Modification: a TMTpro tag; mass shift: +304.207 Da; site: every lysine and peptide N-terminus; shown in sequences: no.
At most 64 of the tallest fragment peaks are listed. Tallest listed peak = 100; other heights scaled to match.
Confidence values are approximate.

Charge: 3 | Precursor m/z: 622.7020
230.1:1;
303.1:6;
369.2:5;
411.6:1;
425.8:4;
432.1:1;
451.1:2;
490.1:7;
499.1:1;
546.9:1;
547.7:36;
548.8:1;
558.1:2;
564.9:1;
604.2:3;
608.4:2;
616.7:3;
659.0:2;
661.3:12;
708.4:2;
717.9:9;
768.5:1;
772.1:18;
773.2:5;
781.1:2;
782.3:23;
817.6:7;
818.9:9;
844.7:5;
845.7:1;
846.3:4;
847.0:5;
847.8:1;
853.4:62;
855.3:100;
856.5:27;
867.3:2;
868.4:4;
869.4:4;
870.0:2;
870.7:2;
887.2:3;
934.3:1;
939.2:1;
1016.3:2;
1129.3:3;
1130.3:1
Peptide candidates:
#1 KIEDLNIEAGR: 99%
Mass error: -1.4 ppm
Share of listed intensity explained: 37%
Bond coverage: 9 of 10
Precursor neutral mass: 1865.084 Da
Residues the ladder does not order: A9-G10
Interpreted peaks:
230.1:1 "n/a";
303.1:6 "y3";
369.2:5 "b1++";
411.6:1 "n/a";
425.8:4 "b2++";
432.1:1 "n/a";
451.1:2 "n/a";
490.1:7 "b3++";
499.1:1 "n/a";
546.9:1 "n/a";
547.7:36 "b4++";
548.8:1 "n/a";
558.1:2 "n/a";
564.9:1 "n/a";
604.2:3 "b5++";
608.4:2 "n/a";
616.7:3 "p-H2O+++";
659.0:2 "n/a";
661.3:12 "b6++";
708.4:2 "n/a";
717.9:9 "b7++";
768.5:1 "n/a";
772.1:18 "y7";
773.2:5 "y7 isotope";
781.1:2 "n/a";
782.3:23 "b8++";
817.6:7 "n/a";
818.9:9 "n/a";
844.7:5 "n/a";
845.7:1 "n/a";
846.3:4 "b10++";
847.0:5 "n/a";
847.8:1 "n/a";
853.4:62 "n/a";
855.3:100 "n/a";
856.5:27 "n/a";
867.3:2 "n/a";
868.4:4 "n/a";
869.4:4 "n/a";
870.0:2 "n/a";
870.7:2 "n/a";
887.2:3 "y8";
934.3:1 "n/a";
939.2:1 "n/a";
1016.3:2 "y9";
1129.3:3 "y10";
1130.3:1 "y10 isotope"

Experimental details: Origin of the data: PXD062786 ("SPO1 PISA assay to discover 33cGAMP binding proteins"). The origin of the sample is Bacillus phage SPO1. Recorded for this sample: material: phage-infected cell lysate; extract: soluble protein after heat treatment (PISA); multiplexed conditions: buffer control, 3′3′-cGAMP 200 µM, 3′3′-cGG 200 µM; heat gradient 48–58 °C. The digesting enzyme was trypsin. Which instrument and fragmentation? Orbitrap Eclipse and CID. MS2 resolution: low (0.5 m/z tolerance).